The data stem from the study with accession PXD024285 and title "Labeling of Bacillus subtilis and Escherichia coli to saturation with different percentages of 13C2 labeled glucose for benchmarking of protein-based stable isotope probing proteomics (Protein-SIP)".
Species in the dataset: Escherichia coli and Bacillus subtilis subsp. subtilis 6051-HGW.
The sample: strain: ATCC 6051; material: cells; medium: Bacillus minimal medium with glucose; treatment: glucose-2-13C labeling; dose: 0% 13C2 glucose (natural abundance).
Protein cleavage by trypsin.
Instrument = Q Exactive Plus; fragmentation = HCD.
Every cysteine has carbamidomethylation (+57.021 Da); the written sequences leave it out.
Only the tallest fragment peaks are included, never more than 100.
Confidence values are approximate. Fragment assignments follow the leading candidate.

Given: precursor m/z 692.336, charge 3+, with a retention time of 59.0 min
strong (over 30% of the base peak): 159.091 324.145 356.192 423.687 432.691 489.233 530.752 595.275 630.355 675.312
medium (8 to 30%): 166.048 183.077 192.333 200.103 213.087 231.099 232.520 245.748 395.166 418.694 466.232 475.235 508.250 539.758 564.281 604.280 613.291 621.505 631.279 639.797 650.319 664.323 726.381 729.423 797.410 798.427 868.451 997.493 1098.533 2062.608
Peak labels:
356.192  y3 +HLS
613.291  y5 +EQ
726.381  y6 +I
797.410  y7 +A
868.451  y8 +A
997.493  y9 +E
1098.533  y10 +T
324.145  b2 +WH
432.691  b7^2+
489.233  b8^2+ +I
539.758  b9^2+ +T
604.280  b10^2+ +E
639.797  b11^2+ +A
675.312  b12^2+ +A
466.232  y4-18
595.275  y5-18
631.279  b5-18
423.687  b7-18^2+
530.752  b9-18^2+
213.087  int. TE-18
231.099  int. TE
395.166  int. EQH
508.250  int. IEQH
159.091  imm(W)
Suggested sequence: WHTSHSQITEAAIEQHLS
Confidence: 99%
Calculated monoisotopic mass: 2073.9868 Da
Explained intensity: 72%
Bond coverage: 9 of 17
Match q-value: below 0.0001
Protein match: Monothiol bacilliredoxin BrxC (brxC, P39914)
Protein positions: 91-108
Taxon: Bacillus subtilis
Precursor neutral mass: 2073.986 Da